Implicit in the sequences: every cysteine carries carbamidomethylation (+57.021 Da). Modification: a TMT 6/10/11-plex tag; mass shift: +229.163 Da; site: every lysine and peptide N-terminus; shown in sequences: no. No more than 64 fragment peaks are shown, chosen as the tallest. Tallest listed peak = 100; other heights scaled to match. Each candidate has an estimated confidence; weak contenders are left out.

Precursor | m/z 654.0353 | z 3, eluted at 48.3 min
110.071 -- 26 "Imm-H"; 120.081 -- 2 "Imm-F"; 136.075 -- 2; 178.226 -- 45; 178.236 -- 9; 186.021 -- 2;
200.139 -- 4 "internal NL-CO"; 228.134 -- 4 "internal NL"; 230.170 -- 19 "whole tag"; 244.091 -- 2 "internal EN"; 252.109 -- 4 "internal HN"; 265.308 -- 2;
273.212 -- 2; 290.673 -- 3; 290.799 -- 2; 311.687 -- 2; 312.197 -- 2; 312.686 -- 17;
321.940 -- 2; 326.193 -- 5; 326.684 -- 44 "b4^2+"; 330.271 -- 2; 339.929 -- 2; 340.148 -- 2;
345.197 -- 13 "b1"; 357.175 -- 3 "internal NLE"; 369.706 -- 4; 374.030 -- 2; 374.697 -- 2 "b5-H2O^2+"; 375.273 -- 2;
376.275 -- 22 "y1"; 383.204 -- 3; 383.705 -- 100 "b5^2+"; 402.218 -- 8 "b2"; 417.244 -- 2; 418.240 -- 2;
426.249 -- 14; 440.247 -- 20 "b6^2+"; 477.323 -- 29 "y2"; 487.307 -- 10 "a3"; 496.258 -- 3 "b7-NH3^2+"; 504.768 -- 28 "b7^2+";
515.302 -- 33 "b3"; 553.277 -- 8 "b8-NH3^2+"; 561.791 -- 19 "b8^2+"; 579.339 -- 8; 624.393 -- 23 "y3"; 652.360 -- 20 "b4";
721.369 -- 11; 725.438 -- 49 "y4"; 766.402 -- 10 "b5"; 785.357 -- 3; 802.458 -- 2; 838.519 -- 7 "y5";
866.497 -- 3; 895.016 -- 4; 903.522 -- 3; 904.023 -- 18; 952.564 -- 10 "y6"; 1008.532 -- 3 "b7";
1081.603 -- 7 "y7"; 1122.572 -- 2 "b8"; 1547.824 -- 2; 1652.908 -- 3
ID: DGIHNLENITFTK [near certain, 99%]
Formula: C82[13C]8H144N20[15N]2O26; Share of listed intensity explained: 74%; Cleavages seen: 12 of 12; From protein: Proteasome subunit beta type-2 (Psmb2, P40307); Residues: 186-198; Neutral mass: 1959.084 Da; Order not shown by the fragments: none

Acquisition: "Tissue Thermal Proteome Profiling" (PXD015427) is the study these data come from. The biological material was derived from Rattus norvegicus. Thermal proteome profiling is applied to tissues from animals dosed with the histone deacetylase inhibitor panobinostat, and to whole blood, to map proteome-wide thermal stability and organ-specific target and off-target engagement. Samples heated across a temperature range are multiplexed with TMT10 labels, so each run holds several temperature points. The peptides come from proteins digested with trypsin. Fragmentation by HCD; spectra measured on Q Exactive.